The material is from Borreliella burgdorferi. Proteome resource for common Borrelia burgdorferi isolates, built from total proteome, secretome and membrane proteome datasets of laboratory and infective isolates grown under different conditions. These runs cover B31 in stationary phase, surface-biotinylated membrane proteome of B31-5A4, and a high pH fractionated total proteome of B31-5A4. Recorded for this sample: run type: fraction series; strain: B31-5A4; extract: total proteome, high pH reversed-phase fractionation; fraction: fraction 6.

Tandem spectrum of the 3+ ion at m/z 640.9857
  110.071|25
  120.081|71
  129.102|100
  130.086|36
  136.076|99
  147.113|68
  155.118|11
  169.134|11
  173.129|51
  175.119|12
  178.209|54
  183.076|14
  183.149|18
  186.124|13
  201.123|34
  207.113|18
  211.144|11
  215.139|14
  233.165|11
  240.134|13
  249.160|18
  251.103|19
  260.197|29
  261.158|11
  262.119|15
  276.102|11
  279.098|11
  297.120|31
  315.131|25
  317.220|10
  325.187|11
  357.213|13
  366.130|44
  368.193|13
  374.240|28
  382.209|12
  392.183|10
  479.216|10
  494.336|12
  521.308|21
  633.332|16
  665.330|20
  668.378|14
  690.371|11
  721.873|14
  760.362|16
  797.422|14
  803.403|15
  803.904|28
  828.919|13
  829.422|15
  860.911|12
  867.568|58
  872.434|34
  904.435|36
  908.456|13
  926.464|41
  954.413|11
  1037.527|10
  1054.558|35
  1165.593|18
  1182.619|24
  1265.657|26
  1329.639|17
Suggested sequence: ISDYLM[Oxidation]QKEEFFNIK 0.99
Modifications: oxidation on M6
Monoisotopic mass: 1919.9339 Da
Bonds covered: 14 of 14
Neutral mass: 1919.935 Da
Order taken from the database: none
Fragment annotation: 147.113 y1+ | 260.197 y2+ | 374.240 y3+ | 521.308 y4+ | 261.158 y4++ | 668.378 y5+ | 797.422 y6+ | 926.464 y7+ | 1054.558 y8+ | 1182.619 y9+ | 1329.639 y10+ | 665.330 y10++ | 721.873 y11++ | 803.403 y12++ | 860.911 y13++ | 904.435 y14++ | 201.123 b2+ | 479.216 b4+ | 129.102 y1-H2O+ | 130.086 y1-NH3+ | 357.213 y3-NH3+ | 908.456 y7-H2O+ | 1037.527 y8-NH3+ | 1165.593 y9-NH3+ | 1265.657 y10-CH4SO+ | 633.332 y10-CH4SO++ | 828.919 y13-CH4SO++ | 872.434 y14-CH4SO++ | 173.129 a2+ | 251.103 internal DY-CO | 262.119 internal FN | 276.102 internal M[Oxidation]Q | 279.098 internal DY | 366.130 internal SDY | 392.183 internal DYL | 120.081 immonium F | 136.076 immonium Y | 803.904 y12++ iso1 | 829.422 y13-CH4SO++ iso1